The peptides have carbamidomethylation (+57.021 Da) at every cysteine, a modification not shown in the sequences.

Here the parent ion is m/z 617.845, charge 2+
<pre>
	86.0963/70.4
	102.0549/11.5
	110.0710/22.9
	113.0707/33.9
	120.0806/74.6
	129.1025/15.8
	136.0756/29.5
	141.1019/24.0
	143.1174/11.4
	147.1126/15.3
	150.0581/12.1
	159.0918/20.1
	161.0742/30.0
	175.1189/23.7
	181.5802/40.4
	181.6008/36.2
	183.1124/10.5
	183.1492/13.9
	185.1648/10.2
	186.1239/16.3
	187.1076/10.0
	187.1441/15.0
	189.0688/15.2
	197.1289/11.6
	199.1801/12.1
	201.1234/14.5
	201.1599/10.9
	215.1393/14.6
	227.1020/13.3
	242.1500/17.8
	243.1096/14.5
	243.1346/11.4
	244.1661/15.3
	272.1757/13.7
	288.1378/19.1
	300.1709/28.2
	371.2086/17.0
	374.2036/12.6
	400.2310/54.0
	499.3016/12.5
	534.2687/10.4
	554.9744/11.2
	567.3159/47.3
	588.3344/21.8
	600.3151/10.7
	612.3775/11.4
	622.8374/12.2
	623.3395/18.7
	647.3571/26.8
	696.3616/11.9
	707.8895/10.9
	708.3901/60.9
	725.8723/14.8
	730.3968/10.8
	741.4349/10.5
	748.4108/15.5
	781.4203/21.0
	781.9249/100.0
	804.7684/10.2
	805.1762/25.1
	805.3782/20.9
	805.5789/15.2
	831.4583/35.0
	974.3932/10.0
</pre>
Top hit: LWAYLTINQL [85%]
Modified residues: none | Formula: C60H91N13O15 | Theoretical neutral mass: 1233.6758 Da | Bonds covered: 6 of 9 | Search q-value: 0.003 | Protein: Inter-alpha-trypsin inhibitor heavy chain H2 (ITIH2, P19823) | Observed mass: 1233.675 Da | Termini: one end was not made by the enzyme
Peak assignments:
86.0963  Imm-L/I
136.0756  Imm-Y
159.0918  Imm-W
242.1500  y2-H2O
243.1346  y2-NH3
272.1757  a2
300.1709  b2
371.2086  b3
374.2036  y3
534.2687  b4
588.3344  y5
647.3571  b5
730.3968  b6-H2O
748.4108  b6

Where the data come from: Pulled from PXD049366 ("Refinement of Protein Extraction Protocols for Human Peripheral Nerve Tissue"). The sample analysed here came from Homo sapiens. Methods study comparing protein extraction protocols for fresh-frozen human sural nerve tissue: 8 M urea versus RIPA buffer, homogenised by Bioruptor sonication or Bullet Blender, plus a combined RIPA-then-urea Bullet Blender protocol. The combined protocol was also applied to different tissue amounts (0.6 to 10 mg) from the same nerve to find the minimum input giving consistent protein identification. Recorded for this sample: material: sural nerve tissue, fresh frozen; extract: RIPA buffer then 8 M urea, Bullet Blender; dose: 4700 µg tissue. Digestion protease: trypsin. Acquisition details: instrument Orbitrap Eclipse, fragmentation HCD.